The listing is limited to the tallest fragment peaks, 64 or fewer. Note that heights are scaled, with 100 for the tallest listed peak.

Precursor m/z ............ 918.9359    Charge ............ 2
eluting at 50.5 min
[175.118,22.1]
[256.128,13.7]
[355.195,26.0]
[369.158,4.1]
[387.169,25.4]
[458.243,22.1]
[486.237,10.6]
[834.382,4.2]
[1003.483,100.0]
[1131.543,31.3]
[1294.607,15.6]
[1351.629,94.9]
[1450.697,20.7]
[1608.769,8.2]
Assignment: MPSAVGYQPTLAEEMGR - very likely
Modifications: none
Molecular formula: C78H125N21O26S2
Calculated mass: 1835.8546 Da
Precursor error: +1.4 ppm
Explained intensity: 100%
Backbone bonds with an ion: 7 of 16
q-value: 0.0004
Neutral mass: 1835.857 Da
Assignments:
175.118  y1
256.128  int PSA
355.195  int PSAV
369.158  b4-H2O
387.169  b4
458.243  a5
486.237  b5
834.382  b8
1003.483  y9
1131.543  y10
1294.607  y11
1351.629  y12
1450.697  y13
1608.769  y15

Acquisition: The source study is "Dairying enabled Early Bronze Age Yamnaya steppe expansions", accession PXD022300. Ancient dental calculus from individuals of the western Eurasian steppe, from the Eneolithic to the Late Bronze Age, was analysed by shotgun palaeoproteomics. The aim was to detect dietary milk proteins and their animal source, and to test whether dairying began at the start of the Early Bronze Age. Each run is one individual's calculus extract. The sample: organism: Homo sapiens; material: dental calculus (ancient). Peptides were generated by digestion with trypsin. Which instrument? Q Exactive HF.